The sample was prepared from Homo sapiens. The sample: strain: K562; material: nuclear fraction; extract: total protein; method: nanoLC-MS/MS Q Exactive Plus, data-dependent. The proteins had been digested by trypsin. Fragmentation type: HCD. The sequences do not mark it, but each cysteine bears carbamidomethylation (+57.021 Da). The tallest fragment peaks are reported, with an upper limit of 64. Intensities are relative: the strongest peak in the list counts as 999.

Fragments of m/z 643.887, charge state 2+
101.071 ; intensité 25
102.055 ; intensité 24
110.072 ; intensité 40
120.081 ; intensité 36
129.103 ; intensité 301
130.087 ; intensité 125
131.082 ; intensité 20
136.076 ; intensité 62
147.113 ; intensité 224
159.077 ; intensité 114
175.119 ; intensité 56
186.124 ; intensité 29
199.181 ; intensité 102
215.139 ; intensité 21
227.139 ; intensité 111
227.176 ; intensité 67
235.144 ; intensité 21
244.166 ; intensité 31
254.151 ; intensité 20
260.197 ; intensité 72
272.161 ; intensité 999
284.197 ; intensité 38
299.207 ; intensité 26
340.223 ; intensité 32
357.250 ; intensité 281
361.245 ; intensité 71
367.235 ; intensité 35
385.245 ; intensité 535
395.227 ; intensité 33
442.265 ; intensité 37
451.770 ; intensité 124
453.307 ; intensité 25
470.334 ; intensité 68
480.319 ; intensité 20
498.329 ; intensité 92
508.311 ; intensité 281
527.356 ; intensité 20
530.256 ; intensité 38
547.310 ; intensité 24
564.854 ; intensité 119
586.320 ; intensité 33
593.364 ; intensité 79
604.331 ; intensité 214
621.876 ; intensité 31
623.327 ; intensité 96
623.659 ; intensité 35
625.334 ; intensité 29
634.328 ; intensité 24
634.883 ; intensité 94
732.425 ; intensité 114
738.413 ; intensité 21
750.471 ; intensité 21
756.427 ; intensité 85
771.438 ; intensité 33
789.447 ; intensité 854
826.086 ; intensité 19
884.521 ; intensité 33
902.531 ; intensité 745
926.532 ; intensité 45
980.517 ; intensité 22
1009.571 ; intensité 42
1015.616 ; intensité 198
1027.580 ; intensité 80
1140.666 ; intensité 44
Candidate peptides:
1. TGLIIGKGGETIK | 0.99
PTMs: none; Calculated monoisotopic mass: 1285.7606 Da; Protein: Far upstream element-binding protein 1 (FUBP1, Q96AE4); Protein's organism: Homo sapiens; Neutral mass: 1285.759 Da; Residues the ladder does not order: G9-E10
Fragment assignments: 147.113 (y1), 260.197 (y2), 361.245 (y3), 547.310 (y5), 604.331 (y6), 732.425 (y7), 789.447 (y8), 395.227 (y8++), 902.531 (y9), 451.770 (y9++), 1015.616 (y10), 508.311 (y10++), 564.854 (y11++), 593.364 (y12++), 159.077 (b2), 272.161 (b3), 385.245 (b4), 498.329 (b5), 926.532 (b10), 1027.580 (b11), 1140.666 (b12), 129.103 (y1-H2O), 130.087 (y1-NH3), 586.320 (y6-H2O), 771.438 (y8-H2O), 884.521 (y9-H2O), 254.151 (b3-H2O), 367.235 (b4-H2O), 480.319 (b5-H2O), 1009.571 (b11-H2O), 131.082 (a2), 244.166 (a3), 357.250 (a4), 470.334 (a5), 634.883 (precursor-H2O++), 186.124 (internal-GK), 199.181 (internal-LI-CO), 215.139 (internal-TI), 227.176 (internal-LI), 284.197 (internal-GLI), 299.207 (internal-IGK), 102.055 (imm. E)